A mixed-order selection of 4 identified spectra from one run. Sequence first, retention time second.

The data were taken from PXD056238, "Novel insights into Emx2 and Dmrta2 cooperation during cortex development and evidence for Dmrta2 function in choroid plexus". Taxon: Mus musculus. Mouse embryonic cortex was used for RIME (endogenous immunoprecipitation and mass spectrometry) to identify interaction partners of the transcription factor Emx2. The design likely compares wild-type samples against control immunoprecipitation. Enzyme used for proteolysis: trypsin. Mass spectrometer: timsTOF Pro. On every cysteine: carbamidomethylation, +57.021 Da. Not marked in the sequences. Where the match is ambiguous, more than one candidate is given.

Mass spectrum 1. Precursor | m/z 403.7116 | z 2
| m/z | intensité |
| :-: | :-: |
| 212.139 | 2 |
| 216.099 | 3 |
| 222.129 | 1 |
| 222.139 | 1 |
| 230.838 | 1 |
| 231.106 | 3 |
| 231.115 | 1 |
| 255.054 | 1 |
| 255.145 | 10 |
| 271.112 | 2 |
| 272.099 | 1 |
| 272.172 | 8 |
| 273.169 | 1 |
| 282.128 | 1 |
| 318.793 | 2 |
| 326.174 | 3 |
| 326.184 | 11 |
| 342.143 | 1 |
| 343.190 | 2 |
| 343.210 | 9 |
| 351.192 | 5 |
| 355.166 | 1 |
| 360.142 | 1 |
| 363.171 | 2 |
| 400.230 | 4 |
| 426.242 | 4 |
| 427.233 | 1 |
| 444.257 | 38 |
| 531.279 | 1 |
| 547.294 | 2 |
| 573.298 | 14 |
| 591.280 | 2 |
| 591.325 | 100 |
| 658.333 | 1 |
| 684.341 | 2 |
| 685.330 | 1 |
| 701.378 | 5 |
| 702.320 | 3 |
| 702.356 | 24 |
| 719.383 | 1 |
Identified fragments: y_2 = 272.172, y_3 = 343.210, y_4 = 444.257, y_5 = 591.325, b_3 = 216.099, b_4 = 363.171, y_2-NH3 = 255.145, y_3-NH3 = 326.184, y_4-H2O = 426.242, y_4-NH3 = 427.233
Peptide matches:
  GGTFTAPR, confident
Eluted at 13.4 min

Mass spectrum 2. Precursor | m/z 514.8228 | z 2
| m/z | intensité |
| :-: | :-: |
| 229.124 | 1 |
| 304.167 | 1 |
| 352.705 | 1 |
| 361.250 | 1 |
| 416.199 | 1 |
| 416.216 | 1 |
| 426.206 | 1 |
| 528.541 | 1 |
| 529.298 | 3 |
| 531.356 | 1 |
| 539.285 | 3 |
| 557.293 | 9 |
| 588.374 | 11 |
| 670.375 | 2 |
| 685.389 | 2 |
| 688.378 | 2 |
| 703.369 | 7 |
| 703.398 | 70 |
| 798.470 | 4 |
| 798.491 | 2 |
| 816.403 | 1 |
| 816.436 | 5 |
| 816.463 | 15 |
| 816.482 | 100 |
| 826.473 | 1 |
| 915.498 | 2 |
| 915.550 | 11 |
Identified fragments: y_5 = 588.374, y_6 = 703.398, y_7 = 816.482, y_8 = 915.550, y_6-H2O = 685.389, y_7-H2O = 798.470
Peptide matches:
  LVLDKEAIK, confident
Eluted at 30.0 min

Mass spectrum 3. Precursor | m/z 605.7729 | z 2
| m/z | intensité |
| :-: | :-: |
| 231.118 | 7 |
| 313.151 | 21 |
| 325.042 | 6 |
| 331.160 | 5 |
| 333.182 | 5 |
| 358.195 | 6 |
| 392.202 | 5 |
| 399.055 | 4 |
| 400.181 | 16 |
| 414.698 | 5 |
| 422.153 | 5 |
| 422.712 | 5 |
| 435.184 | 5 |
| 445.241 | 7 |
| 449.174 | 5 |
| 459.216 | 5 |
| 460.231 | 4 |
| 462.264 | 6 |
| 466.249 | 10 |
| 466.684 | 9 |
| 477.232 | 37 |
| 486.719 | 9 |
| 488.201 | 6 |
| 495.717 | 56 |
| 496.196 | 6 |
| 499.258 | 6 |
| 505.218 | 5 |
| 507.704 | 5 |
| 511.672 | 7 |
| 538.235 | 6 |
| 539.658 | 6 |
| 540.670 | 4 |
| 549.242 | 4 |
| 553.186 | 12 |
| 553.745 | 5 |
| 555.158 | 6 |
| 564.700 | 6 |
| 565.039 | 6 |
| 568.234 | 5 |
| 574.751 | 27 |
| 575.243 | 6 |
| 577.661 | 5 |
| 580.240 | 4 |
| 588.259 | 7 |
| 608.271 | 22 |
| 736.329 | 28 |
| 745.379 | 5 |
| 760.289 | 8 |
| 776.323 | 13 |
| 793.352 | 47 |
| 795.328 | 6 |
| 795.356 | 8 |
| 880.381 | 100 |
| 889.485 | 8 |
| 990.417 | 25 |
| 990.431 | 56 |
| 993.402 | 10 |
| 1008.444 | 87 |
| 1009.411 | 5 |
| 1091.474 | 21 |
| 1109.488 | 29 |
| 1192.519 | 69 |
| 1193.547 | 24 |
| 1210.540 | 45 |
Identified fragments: y_3 = 333.182, y_5 = 477.232, y_6 = 608.271, y_7 = 736.329, y_8 = 793.352, y_9 = 880.381, y_10 = 1008.444, y_11 = 1109.488, b_3 = 331.160, y_5-H2O = 459.216, y_8-NH3 = 776.323, y_10-H2O = 990.431, y_10-H2O 2+ = 495.717, y_11-H2O = 1091.474, b_3-H2O = 313.151, b_4-H2O = 400.181, p = 1210.540
Peptide matches:
  TTQSGQMSGEGK, confident
Eluted at 3.7 min

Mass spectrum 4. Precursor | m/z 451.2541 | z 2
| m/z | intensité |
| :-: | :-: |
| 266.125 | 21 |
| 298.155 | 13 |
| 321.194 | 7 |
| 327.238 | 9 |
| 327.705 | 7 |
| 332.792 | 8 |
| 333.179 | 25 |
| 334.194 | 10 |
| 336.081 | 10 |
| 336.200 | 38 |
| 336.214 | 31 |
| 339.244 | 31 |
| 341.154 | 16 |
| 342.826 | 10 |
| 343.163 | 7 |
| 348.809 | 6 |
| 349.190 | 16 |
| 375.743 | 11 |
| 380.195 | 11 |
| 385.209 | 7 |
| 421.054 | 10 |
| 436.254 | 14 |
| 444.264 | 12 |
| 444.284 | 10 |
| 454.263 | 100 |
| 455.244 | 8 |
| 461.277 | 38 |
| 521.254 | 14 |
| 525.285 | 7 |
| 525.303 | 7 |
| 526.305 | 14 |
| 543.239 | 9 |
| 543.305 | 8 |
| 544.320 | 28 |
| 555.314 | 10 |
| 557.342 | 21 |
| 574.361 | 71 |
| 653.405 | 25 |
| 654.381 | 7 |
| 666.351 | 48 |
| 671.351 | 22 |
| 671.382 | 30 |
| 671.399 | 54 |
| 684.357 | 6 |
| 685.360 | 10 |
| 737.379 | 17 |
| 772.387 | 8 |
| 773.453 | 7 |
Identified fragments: y_3 = 333.179, y_4 = 461.277, y_5 = 574.361, y_6 = 671.399, y_6 2+ = 336.214, b_6 = 684.357, y_5-NH3 = 557.342, y_6-H2O = 653.405, y_6-NH3 = 654.381, b_6-H2O = 666.351, b_7-H2O = 737.379, internal PLK = 339.244, internal PLKDA = 525.303
Peptide matches:
  ETPLKDAK, confident
Eluted at 9.1 min